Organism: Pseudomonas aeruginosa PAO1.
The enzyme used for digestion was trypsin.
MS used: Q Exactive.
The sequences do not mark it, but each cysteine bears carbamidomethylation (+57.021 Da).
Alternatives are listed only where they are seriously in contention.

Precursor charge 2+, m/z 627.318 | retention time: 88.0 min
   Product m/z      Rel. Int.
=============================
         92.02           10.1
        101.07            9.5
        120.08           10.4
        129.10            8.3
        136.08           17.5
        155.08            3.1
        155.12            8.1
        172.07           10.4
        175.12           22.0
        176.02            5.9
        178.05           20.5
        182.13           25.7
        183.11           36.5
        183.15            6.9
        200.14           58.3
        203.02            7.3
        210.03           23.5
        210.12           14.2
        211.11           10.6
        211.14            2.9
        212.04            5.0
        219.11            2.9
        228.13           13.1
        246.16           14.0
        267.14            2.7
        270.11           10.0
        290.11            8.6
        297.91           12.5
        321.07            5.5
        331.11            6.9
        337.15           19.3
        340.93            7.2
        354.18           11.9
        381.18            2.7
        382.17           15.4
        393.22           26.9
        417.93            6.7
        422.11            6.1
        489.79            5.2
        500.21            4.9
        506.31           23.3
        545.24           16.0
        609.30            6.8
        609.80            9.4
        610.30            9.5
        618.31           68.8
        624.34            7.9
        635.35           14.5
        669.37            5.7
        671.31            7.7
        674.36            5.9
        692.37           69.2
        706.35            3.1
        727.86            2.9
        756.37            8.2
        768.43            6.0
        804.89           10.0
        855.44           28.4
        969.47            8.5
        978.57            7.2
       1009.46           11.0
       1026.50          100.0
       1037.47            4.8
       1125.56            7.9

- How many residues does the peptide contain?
  11 residues.

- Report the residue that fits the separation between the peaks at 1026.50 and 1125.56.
  Measured gap 99.06 versus residue mass 99.07: a match to valine (V).

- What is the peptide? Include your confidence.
  QVGNYGEIFAR
Confidence in the match: 99%

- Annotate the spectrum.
  a1+ = 101.07, F immonium = 120.08, Y immonium = 136.08, internal-GN = 172.07, y1+ = 175.12, a2+ = 200.14, b2-H2O+ = 210.12, b2-NH3+ = 211.11, internal-FA = 219.11, b2+ = 228.13, y2+ = 246.16, b3-H2O+ = 267.14, b4-H2O+ = 381.18, b4-NH3+ = 382.17, y3+ = 393.22, y4+ = 506.31, b5-NH3+ = 545.24, parent-H2O++ = 618.31, y5+ = 635.35, y6-H2O+ = 674.36, y6+ = 692.37, y7+ = 855.44, y8+ = 969.47, y9-NH3+ = 1009.46, y9+ = 1026.50, y10+ = 1125.56

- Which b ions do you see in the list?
  b2.